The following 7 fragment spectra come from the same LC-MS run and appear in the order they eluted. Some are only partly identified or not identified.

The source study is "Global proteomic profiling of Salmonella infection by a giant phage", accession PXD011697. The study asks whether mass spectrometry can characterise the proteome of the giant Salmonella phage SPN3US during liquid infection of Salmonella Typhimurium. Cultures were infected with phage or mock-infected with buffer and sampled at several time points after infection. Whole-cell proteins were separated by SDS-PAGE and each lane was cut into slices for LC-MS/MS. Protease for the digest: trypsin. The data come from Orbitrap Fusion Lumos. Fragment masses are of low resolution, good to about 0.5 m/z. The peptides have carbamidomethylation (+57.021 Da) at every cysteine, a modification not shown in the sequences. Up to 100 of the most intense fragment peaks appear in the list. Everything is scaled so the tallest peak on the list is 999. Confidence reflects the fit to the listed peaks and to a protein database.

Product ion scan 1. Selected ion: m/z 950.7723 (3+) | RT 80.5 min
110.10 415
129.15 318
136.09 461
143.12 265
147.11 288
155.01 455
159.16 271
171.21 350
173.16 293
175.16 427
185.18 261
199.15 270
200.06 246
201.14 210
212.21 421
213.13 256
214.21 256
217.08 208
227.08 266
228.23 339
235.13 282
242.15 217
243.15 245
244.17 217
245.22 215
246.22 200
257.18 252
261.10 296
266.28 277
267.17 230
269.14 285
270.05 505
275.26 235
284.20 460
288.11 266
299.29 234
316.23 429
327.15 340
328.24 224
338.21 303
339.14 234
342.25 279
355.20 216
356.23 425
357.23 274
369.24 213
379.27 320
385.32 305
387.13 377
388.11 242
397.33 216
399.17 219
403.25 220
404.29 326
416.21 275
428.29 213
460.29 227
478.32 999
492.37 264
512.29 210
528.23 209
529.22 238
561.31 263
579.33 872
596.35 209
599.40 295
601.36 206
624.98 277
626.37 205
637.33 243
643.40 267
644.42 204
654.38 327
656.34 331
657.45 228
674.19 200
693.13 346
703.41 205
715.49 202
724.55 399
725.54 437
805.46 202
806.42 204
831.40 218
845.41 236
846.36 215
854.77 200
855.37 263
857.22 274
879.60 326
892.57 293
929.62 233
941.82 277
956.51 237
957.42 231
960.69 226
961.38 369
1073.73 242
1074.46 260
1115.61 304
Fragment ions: 147.11 (y1 +K); 284.20 (y2 +H); 478.32 (y4 +PP); 579.33 (y5 +T); 956.51 (y8 +VYD); 879.60 (y15^2); 961.38 (y16^2 +Y); 173.16 (b2 +AT); 288.11 (b3 +D); 385.32 (b4 +P); 703.41 (b7 +NGF); 929.62 (b9 +LL); 129.15 (y1-H2O); 460.29 (y4-H2O); 561.31 (y5-H2O); 1074.46 (b10-H2O or y18^2); 110.10 (H immonium); 136.09 (Y immonium)
Ranking: {"ATDPNGFLLYFSDHGEEVYDTPPHK with an M+1 precursor": "firm, 99%"}
Modified residues: none
Precursor neutral mass: 2849.295 Da (M+1 peak)
Order not fixed by the main ion series: A1-T2, N5-F7, F11-E17, V18-D20

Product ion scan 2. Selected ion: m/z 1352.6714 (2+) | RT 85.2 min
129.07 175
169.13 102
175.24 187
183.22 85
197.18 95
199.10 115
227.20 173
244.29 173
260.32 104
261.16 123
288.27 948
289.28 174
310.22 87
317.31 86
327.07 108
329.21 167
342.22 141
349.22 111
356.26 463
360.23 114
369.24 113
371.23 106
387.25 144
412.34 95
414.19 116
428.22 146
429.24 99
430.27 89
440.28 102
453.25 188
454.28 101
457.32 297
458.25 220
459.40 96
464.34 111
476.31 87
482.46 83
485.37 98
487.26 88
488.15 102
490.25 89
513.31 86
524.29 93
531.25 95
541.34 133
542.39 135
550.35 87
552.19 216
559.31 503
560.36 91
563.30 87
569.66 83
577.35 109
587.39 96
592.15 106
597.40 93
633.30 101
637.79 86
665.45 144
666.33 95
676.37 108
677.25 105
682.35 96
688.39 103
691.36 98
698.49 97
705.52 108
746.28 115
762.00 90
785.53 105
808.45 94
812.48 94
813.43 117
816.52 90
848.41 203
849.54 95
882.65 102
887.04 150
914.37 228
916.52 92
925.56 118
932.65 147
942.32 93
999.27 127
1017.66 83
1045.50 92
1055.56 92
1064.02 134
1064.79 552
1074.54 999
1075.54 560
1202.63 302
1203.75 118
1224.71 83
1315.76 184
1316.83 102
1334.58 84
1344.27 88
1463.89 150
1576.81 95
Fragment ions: 175.24 (y1 +R); 288.27 (y2 +I); 563.30 (y4 +CD); 676.37 (y5 +L); 848.41 (y7 +TA); 1074.54 (y9 +PE); 1202.63 (y10 +K); 1315.76 (y11 +I); 261.16 (b2 +EM); 476.31 (b5 +GSA); 577.35 (b6 +T); 387.25 (b4-H2O); 559.31 (b6-H2O); 914.37 (b9-H2O); 560.36 (b6-H2O 13C); 849.54 (y7 13C); 1075.54 (y9 13C); 1203.75 (y10 13C); 1316.83 (y11 13C)
Ranking: {"EMGSATPEEPVLFIKPETALCDIR with an M+1 precursor": "fair, 65%", "EMGSATPEEPVLFIKPETALCDLR with an M+1 precursor": "speculative, 35%"}
Precursor neutral mass: 2703.328 Da (M+1 peak)

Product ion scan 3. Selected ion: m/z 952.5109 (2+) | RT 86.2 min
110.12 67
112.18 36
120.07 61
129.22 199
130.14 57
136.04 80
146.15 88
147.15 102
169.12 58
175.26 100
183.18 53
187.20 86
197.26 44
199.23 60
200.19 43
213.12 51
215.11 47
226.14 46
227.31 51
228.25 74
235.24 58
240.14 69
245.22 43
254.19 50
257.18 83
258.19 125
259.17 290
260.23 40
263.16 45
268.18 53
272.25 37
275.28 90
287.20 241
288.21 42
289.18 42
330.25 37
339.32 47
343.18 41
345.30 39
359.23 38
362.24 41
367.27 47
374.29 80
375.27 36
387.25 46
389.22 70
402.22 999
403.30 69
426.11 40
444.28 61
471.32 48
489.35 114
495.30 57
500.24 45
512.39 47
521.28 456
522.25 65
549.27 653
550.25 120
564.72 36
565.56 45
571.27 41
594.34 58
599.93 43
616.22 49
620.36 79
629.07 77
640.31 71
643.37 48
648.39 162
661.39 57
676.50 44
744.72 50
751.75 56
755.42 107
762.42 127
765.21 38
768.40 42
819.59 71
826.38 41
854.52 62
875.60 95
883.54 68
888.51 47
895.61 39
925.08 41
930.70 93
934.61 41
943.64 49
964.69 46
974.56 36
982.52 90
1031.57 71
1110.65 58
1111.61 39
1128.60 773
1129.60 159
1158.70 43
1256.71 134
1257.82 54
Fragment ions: 147.15 (y1 +K); 275.28 (y2 +Q); 489.35 (y4 +DV); 661.39 (y6 +GD); 762.42 (y7 +T); 875.60 (y8 +I); 974.56 (y9 +V); 1031.57 (y10 +G); 1128.60 (y11 +P); 1256.71 (y12 +K); 287.20 (b2 +(+26)-IF); 402.22 (b3 +D); 549.27 (b4 +F); 648.39 (b5 +V); 930.70 (b8 +KPG); 129.22 (y1-H2O); 257.18 (y2-H2O); 258.19 (y2-NH3); 471.32 (y4-H2O); 643.37 (y6-H2O); 1110.65 (y11-H2O); 112.18 (a1); 259.17 (a2); 521.28 (a4); 620.36 (a5); 374.29 (y3 or a3); 120.07 (F immonium); 403.30 (b3 13C); 550.25 (b4 13C); 1129.60 (y11 13C); 1257.82 (y12 13C)
Ranking: {"(+26)-IFDFVKPGVITGDDVQK": "good, 90%"}
Modified residues: an acetaldehyde adduct on the N-terminus
Precursor error: -1.0 ppm
Precursor neutral mass: 1903.007 Da
Order not fixed by the main ion series: I1-F2, G12-D13, D14-V15

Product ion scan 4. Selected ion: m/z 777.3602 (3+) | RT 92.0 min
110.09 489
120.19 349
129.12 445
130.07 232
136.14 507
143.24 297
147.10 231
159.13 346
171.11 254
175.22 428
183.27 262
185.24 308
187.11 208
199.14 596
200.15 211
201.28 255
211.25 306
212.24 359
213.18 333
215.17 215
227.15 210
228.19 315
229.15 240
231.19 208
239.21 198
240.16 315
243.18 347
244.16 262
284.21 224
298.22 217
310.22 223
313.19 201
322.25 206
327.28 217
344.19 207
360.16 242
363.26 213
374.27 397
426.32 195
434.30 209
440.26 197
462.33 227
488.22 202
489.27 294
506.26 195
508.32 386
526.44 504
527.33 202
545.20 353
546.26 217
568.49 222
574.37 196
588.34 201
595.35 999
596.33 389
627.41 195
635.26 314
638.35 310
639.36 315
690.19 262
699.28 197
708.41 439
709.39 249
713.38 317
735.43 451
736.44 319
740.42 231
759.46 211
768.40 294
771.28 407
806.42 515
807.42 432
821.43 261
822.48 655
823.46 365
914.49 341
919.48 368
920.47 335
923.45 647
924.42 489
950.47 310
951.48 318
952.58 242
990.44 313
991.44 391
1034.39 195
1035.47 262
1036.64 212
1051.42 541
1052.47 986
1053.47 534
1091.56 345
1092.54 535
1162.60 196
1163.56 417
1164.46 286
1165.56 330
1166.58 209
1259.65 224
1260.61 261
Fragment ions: 175.22 (y1 +R); 322.25 (y2 +F); 508.32 (y4 +SV); 595.35 (y5 +S); 298.22 (y5^2); 708.41 (y6 +L); 822.48 (y7 +N); 923.45 (y8 +T); 462.33 (y8^2); 1052.47 (y9 +E); 1165.56 (y10 +I); 1091.56 (y18^2); 506.26 (b4); 635.26 (b5 +E); 821.43 (b6 +W); 1051.42 (b8 +DD); 526.44 (b8^2); 639.36 (b10^2 +II); 488.22 (b4-H2O); 1034.39 (b8-NH3); 363.26 (a3); 771.28 (precursor-H2O^3); 120.19 (F immonium); 159.13 (W immonium); 596.33 (y5 13C); 709.39 (y6 13C); 823.46 (y7 13C); 924.42 (y8 13C); 1053.47 (y9 13C); 1166.58 (y10 13C)
Ranking: {"M(ox)KDDEWDDIIETNLSSVFR with an M+1 precursor": "firm, 98%"}
Modified residues: oxidation on M1
Precursor neutral mass: 2329.059 Da (M+1 peak)
Order not fixed by the main ion series: K2-D4, S16-V17

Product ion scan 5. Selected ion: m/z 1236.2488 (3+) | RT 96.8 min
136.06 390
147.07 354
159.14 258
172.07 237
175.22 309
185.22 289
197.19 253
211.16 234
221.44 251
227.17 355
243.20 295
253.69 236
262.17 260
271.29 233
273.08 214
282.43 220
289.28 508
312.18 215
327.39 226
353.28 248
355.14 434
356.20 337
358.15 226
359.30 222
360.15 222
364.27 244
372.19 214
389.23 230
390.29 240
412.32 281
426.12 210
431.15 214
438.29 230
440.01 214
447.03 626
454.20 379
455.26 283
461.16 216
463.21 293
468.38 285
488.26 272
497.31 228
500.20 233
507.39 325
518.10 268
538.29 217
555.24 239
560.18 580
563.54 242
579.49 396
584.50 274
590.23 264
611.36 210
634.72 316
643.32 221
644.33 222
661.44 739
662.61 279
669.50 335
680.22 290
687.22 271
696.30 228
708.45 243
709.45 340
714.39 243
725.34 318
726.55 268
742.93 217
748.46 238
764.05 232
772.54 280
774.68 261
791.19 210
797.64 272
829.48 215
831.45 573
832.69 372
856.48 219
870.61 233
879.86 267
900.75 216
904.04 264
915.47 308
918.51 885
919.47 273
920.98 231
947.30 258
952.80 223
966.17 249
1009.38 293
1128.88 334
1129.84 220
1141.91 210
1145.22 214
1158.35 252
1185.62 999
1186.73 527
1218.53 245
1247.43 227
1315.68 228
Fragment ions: 175.22 (y1 +R); 289.28 (y3 +GG); 390.29 (y4 +T); 447.03 (y5 +G); 560.18 (y6 +L); 661.44 (y7 +T); 831.45 (y9 +GL); 918.51 (y10 +S); 1128.88 (y12 +PL); 1185.62 (y13 +G); 172.07 (b2 +GN); 273.08 (b3 +T); 372.19 (y4-H2O); 643.32 (y7-H2O); 644.33 (y7-NH3); 1218.53 (b11-H2O); 136.06 (Y immonium); 159.14 (W immonium); 662.61 (y7 13C); 919.47 (y10 13C); 1129.84 (y12 13C); 1186.73 (y13 13C)
Ranking: {"GNTPEQVPEHM(ox)ASLWGDYTFN(deam)QGPLSGLTLGTGGR with an M+2 precursor": "tentative, 55%", "GNTPEQVPEHM(ox)ASLWGDYTFNQ(deam)GPLSGLTLGTGGR with an M+2 precursor": "speculative, 15%", "GN(deam)TPEQVPEHM(ox)ASLWGDYTFNQGPLSGLTLGTGGR with an M+2 precursor": "speculative, 10%", "GNTPEQVPEHM(ox)ASLWGDYTFNQGPLSGLTLGTGGR with an M+3 precursor": "speculative, 5%", "something else": "speculative, 15%"}
Precursor neutral mass: 3705.725 Da (M+2 peak)

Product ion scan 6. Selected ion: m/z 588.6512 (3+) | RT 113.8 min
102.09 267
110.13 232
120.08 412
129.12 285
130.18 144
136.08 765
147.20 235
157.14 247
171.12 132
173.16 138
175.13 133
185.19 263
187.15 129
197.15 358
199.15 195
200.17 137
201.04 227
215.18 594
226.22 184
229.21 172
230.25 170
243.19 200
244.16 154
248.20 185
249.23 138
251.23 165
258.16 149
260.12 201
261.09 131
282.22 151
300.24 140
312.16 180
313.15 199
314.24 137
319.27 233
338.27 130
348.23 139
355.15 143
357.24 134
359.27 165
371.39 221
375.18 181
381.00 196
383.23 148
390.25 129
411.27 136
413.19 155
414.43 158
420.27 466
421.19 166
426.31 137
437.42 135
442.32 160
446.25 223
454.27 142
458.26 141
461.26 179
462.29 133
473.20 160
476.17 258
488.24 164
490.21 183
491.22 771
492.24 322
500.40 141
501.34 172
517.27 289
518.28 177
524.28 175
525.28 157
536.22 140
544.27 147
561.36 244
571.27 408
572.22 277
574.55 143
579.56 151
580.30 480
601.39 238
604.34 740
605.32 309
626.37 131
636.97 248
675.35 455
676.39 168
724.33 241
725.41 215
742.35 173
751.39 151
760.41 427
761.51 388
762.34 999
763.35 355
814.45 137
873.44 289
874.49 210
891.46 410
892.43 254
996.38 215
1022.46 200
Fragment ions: no assignments
Ranking: none found
Precursor neutral mass: 1762.932 Da

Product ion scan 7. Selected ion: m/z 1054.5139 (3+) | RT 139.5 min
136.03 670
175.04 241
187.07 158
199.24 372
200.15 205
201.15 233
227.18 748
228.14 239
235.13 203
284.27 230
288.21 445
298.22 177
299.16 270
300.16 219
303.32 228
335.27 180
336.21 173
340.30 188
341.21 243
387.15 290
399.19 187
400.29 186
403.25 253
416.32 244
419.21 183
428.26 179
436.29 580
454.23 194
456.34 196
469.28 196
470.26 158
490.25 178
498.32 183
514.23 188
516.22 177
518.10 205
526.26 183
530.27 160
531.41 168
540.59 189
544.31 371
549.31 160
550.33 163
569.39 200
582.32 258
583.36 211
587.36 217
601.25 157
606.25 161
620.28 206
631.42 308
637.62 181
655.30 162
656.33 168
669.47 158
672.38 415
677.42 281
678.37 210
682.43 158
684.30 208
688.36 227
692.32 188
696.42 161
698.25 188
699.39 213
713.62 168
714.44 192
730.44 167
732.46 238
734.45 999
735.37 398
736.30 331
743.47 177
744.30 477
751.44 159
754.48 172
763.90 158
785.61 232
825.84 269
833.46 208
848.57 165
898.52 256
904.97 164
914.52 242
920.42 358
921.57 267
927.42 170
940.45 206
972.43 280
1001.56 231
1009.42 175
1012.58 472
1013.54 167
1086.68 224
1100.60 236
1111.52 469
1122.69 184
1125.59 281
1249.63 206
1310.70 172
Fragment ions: 175.04 (y1 +R); 490.25 (y4 +NNS); 898.52 (y16^2); 1012.58 (y18^2 +ID); 201.15 (b2 +AE); 298.22 (b3 +P); 399.19 (b4 +T); 569.39 (b6 +GI); 684.30 (b7 +N(deam)); 456.34 (b5 or b9^2)
Ranking: {"AEPTGIN(deam)ININIDSSNHSVDNSKHINNSR": "speculative, 25%", "AEPTGINININIDSSNHSVDNSKHINNSR with an M+1 precursor": "speculative, 5%", "something else": "fair, 70%"}
Precursor neutral mass: 3160.520 Da